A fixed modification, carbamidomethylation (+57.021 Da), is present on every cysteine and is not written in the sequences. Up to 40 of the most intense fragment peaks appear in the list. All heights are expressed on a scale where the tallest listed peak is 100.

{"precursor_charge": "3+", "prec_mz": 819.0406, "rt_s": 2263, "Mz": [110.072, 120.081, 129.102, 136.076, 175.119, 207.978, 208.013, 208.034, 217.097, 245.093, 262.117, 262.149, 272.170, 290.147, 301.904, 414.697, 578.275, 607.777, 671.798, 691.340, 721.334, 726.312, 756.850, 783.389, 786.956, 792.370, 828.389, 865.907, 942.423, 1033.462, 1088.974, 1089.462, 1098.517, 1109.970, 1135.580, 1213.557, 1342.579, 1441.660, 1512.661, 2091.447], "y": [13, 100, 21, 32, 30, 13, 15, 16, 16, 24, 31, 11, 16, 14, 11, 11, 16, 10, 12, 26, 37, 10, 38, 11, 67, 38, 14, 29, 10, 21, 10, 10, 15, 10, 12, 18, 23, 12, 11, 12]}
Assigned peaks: 175.119: y1 +R, 262.149: y2 +S, 691.340: y6, 828.389: y7 +H, 414.697: y7++, 942.423: y8 +N, 1098.517: y9 +K(+27.99), 1213.557: y10 +D, 1342.579: y11 +E, 671.798: y11++, 1441.660: y12 +V, 721.334: y12++, 756.850: y13++ +A, 792.370: y14++ +A, 865.907: y15++ +F, 1033.462: y18++ +GDY, 262.117: b2 +FN, 245.093: b2-NH3, 1088.974: b19-NH3++, 290.147: int FAA, 110.072: Imm-H, 120.081: Imm-F, 136.076: Imm-Y
Possible identities:
1) FNQGDYFAAVEDK(+27.99)NHSENVSR	0.90
Molecular formula: C105H151N31O38
Calculated monoisotopic mass: 2454.0836 Da
Explained intensity: 67%
Backbone bonds with an ion: 14 of 20
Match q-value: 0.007
Observed mass: 2454.100 Da

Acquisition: enzyme=trypsin. Instrument: Q Exactive (fragmentation by HCD).